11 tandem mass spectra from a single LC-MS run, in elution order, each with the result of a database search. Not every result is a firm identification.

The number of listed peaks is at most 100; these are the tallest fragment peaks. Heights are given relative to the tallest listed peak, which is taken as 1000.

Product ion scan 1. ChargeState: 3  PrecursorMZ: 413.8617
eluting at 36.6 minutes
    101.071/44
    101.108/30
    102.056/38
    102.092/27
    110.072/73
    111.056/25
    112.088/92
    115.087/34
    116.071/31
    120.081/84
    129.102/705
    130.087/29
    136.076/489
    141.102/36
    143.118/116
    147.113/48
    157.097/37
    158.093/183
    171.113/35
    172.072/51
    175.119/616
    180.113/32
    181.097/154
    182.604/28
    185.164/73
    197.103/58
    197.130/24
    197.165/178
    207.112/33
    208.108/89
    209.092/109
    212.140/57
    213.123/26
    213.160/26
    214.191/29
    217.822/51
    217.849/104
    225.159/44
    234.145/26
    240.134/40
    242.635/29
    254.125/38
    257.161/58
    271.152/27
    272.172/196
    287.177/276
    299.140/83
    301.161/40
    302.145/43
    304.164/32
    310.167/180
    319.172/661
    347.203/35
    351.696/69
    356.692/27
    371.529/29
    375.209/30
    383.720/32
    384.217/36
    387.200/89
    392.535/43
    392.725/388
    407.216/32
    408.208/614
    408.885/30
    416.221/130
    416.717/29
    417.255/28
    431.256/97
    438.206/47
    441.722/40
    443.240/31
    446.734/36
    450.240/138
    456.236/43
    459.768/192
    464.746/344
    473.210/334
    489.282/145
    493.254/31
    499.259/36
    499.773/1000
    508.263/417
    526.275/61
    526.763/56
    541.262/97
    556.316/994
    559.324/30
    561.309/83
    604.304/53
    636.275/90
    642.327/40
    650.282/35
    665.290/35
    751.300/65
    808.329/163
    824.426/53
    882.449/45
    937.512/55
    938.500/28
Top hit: GRSD(+57.02)YDGIGSR
Posterior probability: 25%
Next best: (+57.02)-GRSDYDGIGSR (prob. 25%)
Fragment assignments for the first candidate: y1 at 175.119; y3 at 319.172; y5 at 489.282; y6 at 604.304; b3 at 301.161; b4 at 473.210; b5 at 636.275; b6 at 751.300; b7 at 808.329; y1-NH3 at 158.093; y3-NH3 at 302.145; b2-NH3 at 197.103; immonium R-NH3 at 112.088; immonium Y at 136.076

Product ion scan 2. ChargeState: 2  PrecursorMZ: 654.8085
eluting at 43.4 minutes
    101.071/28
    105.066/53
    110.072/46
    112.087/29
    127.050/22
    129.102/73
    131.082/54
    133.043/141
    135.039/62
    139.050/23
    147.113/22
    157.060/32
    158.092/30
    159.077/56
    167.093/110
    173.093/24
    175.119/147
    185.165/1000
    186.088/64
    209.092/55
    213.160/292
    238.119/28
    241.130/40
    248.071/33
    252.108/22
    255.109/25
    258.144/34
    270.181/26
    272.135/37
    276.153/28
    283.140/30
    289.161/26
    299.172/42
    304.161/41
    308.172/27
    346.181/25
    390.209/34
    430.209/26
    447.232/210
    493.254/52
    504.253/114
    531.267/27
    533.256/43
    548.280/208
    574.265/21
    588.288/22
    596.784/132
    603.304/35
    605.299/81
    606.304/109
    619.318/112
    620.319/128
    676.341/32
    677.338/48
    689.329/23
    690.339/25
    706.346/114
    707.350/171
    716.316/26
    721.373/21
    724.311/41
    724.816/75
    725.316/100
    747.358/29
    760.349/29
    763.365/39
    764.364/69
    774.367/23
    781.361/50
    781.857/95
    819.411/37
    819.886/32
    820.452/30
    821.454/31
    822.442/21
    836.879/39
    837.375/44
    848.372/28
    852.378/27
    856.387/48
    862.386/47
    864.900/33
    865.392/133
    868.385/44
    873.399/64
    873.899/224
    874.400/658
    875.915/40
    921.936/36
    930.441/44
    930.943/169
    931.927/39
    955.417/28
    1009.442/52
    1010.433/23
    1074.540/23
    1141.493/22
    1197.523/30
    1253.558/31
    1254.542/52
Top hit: (+57.02)-NKFDVDAADEK
Posterior probability: 35%
Fragment assignments: y1 at 147.113; y2 at 276.153; y5 at 533.256; y7 at 747.358; y8 at 862.386; y9 at 1009.442; b3 at 447.232; y1-H2O at 129.102; y2-H2O at 258.144; b2-NH3 at 283.140; b3-NH3 at 430.209

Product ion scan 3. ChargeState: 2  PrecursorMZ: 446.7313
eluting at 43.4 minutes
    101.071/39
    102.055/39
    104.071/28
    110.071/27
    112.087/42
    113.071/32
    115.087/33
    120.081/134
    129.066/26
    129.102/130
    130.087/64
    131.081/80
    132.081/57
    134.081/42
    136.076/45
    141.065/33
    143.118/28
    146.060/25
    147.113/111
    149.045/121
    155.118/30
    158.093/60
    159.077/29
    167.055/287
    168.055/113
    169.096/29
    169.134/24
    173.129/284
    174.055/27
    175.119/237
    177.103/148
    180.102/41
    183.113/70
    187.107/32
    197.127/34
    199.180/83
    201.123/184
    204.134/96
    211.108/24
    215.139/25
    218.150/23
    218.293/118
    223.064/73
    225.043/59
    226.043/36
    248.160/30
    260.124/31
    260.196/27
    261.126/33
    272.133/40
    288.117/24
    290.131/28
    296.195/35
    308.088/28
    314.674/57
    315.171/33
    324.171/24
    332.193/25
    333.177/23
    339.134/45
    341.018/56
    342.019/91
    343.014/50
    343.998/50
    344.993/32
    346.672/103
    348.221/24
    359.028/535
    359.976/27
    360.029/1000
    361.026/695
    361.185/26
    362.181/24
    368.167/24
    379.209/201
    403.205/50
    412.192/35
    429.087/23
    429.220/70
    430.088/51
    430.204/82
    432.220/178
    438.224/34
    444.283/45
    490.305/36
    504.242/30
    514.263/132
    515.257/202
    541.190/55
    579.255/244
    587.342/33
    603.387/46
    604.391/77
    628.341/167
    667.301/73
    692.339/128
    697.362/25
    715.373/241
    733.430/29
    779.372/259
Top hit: ISIM(+15.99)AE(+57.02)R
Posterior probability: 90%
Mods: oxidation on M4 and carbamidomethylation on E6; Error: -0.4 ppm; Share of listed intensity explained: 28%; Protein: Leucine-rich PPR motif-containing protein, mitochondrial (LRPPRC, P42704)
Fragment assignments: y1 at 175.119; y2 at 361.185; y3 at 432.220; y4 at 579.255; y4²⁺ at 290.131; y5 at 692.339; y5²⁺ at 346.672; y6 at 779.372; b2 at 201.123; y1-NH3 at 158.093; y4-CH4SO at 515.257; y5-CH4SO at 628.341; y5-CH4SO²⁺ at 314.674; y6-CH4SO at 715.373; b2-H2O at 183.113; b3-H2O at 296.195; a2 at 173.129; immonium R-NH3 at 112.087

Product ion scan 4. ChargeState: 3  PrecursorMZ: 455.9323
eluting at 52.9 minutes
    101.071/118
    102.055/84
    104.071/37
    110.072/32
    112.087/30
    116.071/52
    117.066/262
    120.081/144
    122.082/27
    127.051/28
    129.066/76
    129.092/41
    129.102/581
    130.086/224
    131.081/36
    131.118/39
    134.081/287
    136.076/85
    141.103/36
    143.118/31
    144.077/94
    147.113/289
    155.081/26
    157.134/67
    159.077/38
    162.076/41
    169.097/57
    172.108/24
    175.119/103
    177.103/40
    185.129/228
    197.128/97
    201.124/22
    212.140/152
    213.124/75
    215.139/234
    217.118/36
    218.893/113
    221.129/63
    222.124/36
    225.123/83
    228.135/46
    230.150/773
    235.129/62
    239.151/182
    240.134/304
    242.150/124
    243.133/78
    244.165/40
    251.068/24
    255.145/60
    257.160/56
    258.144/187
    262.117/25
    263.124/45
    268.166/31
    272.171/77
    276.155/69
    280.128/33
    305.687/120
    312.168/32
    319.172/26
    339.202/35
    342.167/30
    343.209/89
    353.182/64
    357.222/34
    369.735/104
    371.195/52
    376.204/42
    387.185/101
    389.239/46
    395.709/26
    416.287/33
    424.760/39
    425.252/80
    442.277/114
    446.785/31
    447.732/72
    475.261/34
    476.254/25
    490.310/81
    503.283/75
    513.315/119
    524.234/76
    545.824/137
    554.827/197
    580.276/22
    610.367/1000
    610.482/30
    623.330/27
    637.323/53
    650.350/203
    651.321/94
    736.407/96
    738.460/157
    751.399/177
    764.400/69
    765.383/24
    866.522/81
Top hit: (+57.02)-SLEIQKPAVAPR
Posterior probability: 70%
Fragment assignments: y1 at 175.119; y2 at 272.171; y3 at 343.209; y3²⁺ at 172.108; y4 at 442.277; y5 at 513.315; y5²⁺ at 257.160; y6 at 610.367; y6²⁺ at 305.687; y7 at 738.460; y7²⁺ at 369.735; y8 at 866.522; y9²⁺ at 490.310; y10²⁺ at 554.827; b2 at 258.144; b3 at 387.185; y2-NH3 at 255.145; y4-NH3 at 425.252; y10-H2O²⁺ at 545.824; b2-H2O at 240.134; b9-H2O²⁺ at 503.283; a1 at 117.066; a2 at 230.150; internal PA-CO at 141.103; internal PA at 169.097; internal LE-CO at 215.139; internal LE-H2O at 225.123; internal IQ at 242.150; internal LE at 243.133; internal PAV at 268.166; internal PAVA at 339.202; internal EIQ-H2O at 353.182; internal EIQ at 371.195; immonium Q at 101.071; immonium E at 102.055; immonium R-NH3 at 112.087

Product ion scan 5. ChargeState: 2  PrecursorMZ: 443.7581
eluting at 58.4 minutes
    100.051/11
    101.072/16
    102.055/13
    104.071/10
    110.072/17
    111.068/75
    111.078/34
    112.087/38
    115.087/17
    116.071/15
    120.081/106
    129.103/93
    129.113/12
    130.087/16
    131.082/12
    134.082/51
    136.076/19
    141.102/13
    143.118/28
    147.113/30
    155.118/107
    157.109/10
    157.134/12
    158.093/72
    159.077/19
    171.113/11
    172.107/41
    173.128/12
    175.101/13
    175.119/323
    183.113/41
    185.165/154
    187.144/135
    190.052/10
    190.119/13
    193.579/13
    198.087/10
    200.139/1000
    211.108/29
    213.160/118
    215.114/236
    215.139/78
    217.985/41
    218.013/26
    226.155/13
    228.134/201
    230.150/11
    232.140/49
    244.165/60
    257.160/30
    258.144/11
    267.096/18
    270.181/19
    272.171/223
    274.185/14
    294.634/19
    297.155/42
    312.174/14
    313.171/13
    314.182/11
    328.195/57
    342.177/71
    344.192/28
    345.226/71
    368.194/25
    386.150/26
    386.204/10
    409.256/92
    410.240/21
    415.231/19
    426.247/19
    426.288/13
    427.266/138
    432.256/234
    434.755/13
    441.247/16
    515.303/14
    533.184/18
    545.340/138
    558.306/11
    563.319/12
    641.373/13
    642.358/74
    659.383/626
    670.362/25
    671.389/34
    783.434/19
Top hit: (+57.02)-GLNISAVR
Posterior probability: 70%
Fragment assignments: y1 at 175.119; y2 at 274.185; y3 at 345.226; y4 at 432.256; y5 at 545.340; y6 at 659.383; b2 at 228.134; b3 at 342.177; y1-H2O at 157.109; y1-NH3 at 158.093; y2-NH3 at 257.160; y3-NH3 at 328.195; y4-NH3 at 415.231; y6-H2O at 641.373; y6-NH3 at 642.358; a2 at 200.139; a3 at 314.182; parent-H2O²⁺ at 434.755; internal SA-CO at 131.082; internal AV-CO at 143.118; internal SA at 159.077; internal AV at 171.113; internal SAV at 258.144; internal NISA at 386.204; immonium R-NH3 at 112.087; immonium R at 129.113

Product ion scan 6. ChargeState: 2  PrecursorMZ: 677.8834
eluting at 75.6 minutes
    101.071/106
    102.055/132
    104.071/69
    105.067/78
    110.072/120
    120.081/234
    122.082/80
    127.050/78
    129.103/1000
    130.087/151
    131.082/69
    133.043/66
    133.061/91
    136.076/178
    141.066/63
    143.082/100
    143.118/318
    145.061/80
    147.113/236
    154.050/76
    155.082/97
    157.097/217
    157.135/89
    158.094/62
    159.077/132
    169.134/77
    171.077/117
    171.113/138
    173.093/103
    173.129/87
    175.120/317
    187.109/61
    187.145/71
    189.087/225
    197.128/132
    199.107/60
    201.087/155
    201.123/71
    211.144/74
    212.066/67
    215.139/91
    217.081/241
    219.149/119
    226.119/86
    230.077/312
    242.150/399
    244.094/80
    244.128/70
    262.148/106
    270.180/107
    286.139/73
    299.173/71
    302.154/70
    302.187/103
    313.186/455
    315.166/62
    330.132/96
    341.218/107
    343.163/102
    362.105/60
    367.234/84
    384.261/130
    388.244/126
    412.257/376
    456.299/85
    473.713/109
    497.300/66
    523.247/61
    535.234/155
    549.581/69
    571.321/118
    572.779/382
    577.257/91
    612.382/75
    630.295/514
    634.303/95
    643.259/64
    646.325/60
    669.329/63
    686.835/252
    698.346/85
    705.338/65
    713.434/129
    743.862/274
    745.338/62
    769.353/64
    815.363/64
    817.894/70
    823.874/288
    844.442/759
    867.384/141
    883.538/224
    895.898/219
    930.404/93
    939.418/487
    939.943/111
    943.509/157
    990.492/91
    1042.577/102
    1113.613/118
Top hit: AAVAVVPLVSE(+57.02)DK
Posterior probability: 60%
Next best: AAVAVVPLVSED(+57.02)K (prob. 10%)
Fragment assignments for the first candidate: y1 at 147.113; y4 at 535.234; y5 at 634.303; y7 at 844.442; y8 at 943.509; y9 at 1042.577; y10 at 1113.613; b2 at 143.082; b3 at 242.150; b4 at 313.186; b5 at 412.257; y1-H2O at 129.103; y1-NH3 at 130.087; y2-H2O at 244.128; a5 at 384.261; internal VAV at 270.180; internal AVAV at 341.218; internal AVVP at 367.234

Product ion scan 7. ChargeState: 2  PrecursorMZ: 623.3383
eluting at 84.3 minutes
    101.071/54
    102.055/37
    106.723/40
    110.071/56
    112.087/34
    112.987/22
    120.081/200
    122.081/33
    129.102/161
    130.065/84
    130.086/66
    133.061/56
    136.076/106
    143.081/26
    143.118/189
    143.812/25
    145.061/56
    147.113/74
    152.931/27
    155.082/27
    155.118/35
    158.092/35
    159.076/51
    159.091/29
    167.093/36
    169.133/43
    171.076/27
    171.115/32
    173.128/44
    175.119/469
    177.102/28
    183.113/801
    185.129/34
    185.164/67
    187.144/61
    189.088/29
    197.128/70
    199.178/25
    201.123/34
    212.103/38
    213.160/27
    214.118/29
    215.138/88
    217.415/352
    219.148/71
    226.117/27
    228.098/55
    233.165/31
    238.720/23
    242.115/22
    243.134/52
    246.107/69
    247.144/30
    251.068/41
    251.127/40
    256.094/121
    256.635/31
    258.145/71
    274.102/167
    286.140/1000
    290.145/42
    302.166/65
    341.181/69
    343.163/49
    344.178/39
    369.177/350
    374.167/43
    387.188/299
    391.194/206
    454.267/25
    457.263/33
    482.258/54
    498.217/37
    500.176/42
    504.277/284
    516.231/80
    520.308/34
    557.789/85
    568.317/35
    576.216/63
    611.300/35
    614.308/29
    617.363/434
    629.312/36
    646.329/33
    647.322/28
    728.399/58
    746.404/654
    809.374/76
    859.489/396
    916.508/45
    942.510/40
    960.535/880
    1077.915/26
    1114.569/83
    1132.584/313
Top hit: ID(+57.02)TIEIITDR
Posterior probability: 90%
Mods: carbamidomethylation on D2; Error: +0.7 ppm; Share of listed intensity explained: 61%; Protein: Heterogeneous nuclear ribonucleoproteins A2/B1 (HNRNPA2B1, P22626)
Fragment assignments: y1 at 175.119; y2 at 290.145; y3 at 391.194; y4 at 504.277; y5 at 617.363; y6 at 746.404; y7 at 859.489; y8 at 960.535; y9 at 1132.584; b2 at 286.140; b3 at 387.188; b5 at 629.312; y1-NH3 at 158.092; y3-NH3 at 374.167; y6-H2O at 728.399; y9-H2O at 1114.569; y9-H2O²⁺ at 557.789; b3-H2O at 369.177; b4-H2O at 482.258; b5-H2O at 611.300; a2 at 258.145; internal TI-CO at 187.144; internal TI-H2O at 197.128; internal TI at 215.138; internal IE at 243.134; internal D(+57.02)T-CO at 246.107; internal D(+57.02)T-H2O at 256.094; internal D(+57.02)T at 274.102; internal TIEI at 457.263; internal D(+57.02)TIE at 516.231; immonium E at 102.055; immonium R-NH3 at 112.087

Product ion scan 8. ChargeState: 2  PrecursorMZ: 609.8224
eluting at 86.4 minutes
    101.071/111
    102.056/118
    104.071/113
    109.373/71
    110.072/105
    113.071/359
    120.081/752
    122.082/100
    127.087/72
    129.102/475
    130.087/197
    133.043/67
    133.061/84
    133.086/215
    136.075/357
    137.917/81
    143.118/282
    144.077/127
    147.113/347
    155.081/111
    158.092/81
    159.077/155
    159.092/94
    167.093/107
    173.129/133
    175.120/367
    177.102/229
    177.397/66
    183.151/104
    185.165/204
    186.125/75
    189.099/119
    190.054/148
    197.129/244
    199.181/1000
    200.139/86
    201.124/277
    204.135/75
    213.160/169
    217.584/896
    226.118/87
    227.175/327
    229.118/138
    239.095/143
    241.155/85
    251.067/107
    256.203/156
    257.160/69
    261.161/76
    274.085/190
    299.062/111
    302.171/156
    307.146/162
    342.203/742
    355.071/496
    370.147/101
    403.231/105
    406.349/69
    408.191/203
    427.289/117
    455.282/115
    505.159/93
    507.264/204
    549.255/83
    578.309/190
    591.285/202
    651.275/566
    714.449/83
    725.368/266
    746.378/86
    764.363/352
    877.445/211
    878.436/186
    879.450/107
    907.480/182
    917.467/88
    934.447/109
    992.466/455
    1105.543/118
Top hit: ILDILGE(+57.02)TC(+57.02)K
Posterior probability: 75%
Fragment assignments: y1 at 147.113; y2 at 307.146; y3 at 408.191; y5 at 651.275; y6 at 764.363; y7 at 877.445; y8 at 992.466; y9 at 1105.543; b2 at 227.175; b3 at 342.203; b4 at 455.282; y1-H2O at 129.102; y1-NH3 at 130.087; a2 at 199.181; a4 at 427.289; immonium C(cam) at 133.043

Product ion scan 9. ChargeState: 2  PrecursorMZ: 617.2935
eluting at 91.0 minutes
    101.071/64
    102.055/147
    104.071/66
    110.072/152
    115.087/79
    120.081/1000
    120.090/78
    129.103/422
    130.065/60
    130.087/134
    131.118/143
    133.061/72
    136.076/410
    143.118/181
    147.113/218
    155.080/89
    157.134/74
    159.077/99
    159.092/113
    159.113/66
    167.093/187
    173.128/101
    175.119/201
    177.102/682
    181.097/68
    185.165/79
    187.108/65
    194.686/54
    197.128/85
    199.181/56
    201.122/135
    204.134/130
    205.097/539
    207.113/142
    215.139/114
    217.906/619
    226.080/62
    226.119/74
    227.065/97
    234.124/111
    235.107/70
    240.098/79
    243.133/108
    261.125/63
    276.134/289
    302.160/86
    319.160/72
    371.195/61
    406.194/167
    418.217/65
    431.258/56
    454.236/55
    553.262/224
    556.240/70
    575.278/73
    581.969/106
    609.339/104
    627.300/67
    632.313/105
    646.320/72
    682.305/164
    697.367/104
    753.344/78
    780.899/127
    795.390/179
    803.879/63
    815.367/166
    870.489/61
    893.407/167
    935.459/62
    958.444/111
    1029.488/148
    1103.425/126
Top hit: GFAYIEFSD(+57.02)K
Posterior probability: 75%
Fragment assignments: y1 at 147.113; y2 at 319.160; y3 at 406.194; y4 at 553.262; y5 at 682.305; y6 at 795.390; y7 at 958.444; y8 at 1029.488; b2 at 205.097; b3 at 276.134; y1-H2O at 129.103; y1-NH3 at 130.087; a2 at 177.102; internal AY-CO at 207.113; internal IE-CO at 215.139; internal AY at 235.107; internal IE at 243.133; immonium E at 102.055; immonium F at 120.081; immonium Y at 136.076

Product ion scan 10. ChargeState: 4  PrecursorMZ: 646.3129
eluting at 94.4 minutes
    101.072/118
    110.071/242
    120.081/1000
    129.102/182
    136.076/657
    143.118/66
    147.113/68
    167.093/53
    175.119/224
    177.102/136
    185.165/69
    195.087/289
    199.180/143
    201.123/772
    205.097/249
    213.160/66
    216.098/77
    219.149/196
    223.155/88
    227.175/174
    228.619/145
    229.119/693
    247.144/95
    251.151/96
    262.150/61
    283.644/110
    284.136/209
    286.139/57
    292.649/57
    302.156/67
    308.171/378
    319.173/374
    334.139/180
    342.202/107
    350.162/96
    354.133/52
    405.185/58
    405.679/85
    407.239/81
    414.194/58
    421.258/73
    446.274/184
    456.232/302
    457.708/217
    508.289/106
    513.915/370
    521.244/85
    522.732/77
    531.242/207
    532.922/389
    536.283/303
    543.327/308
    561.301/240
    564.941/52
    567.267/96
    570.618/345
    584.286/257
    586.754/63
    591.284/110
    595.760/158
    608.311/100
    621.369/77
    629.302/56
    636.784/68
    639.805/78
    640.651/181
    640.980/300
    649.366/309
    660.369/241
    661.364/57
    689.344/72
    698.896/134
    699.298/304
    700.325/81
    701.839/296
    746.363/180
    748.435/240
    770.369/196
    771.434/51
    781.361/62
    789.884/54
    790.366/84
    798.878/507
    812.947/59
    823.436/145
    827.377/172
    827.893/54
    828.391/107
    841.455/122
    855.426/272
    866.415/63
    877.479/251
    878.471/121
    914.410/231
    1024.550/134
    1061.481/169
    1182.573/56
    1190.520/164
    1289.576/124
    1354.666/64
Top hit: NLQLREIAGHIM(+15.99)EFSQDQHGSR
Posterior probability: 85%
Mods: oxidation on M12; Error: -8.9 ppm; Share of listed intensity explained: 30%; Protein: Pumilio homolog 1 (PUM1, Q14671)
Fragment assignments: y1 at 175.119; y2 at 262.150; y3 at 319.173; y4 at 456.232; y4²⁺ at 228.619; y5 at 584.286; y5²⁺ at 292.649; y6²⁺ at 350.162; y7 at 827.377; y7²⁺ at 414.194; y8 at 914.410; y8²⁺ at 457.708; y9 at 1061.481; y9²⁺ at 531.242; y10 at 1190.520; y10²⁺ at 595.760; y5-NH3 at 567.267; y5-H2O²⁺ at 283.644; y5-NH3²⁺ at 284.136; y7-H2O²⁺ at 405.185; y7-NH3²⁺ at 405.679; y9-NH3²⁺ at 522.732; y10-H2O²⁺ at 586.754; internal GHI at 308.171; immonium Q at 101.072; immonium H at 110.071; immonium F at 120.081

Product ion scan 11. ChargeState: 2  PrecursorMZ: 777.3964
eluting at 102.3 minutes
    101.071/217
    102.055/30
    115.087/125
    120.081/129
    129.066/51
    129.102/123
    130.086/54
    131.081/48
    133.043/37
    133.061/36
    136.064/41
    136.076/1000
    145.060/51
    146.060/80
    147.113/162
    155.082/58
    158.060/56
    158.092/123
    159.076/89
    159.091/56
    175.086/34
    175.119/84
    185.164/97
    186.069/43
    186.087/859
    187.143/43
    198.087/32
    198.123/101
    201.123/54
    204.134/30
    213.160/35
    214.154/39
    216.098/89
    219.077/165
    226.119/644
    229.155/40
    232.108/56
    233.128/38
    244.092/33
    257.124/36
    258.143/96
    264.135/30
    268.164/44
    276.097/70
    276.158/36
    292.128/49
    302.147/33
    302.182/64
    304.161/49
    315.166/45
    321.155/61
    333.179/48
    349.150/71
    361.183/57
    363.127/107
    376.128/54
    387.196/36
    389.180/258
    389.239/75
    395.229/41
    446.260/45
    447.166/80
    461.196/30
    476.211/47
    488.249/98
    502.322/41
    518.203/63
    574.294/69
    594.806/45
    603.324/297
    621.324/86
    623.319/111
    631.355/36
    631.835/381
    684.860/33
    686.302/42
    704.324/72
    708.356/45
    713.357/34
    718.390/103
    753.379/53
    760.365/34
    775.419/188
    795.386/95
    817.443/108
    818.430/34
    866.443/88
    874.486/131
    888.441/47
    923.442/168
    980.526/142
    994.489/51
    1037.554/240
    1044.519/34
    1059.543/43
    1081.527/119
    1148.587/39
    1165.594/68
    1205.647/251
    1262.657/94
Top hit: none found

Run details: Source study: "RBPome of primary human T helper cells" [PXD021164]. The specimen is from Homo sapiens. The study maps RNA-binding proteins (the RBPome) of primary T helper cells by UV crosslinking followed by oligo-dT RNA interactome capture and orthogonal organic phase separation. This human RNA interactome capture subset compares UV-crosslinked with non-crosslinked CD4+ T cell blasts cultured under TH0 conditions from separate donors, plus one induced regulatory T cell sample. Proteolysis was carried out with trypsin. Tandem mass spectra were obtained on Q Exactive HF by means of HCD fragmentation.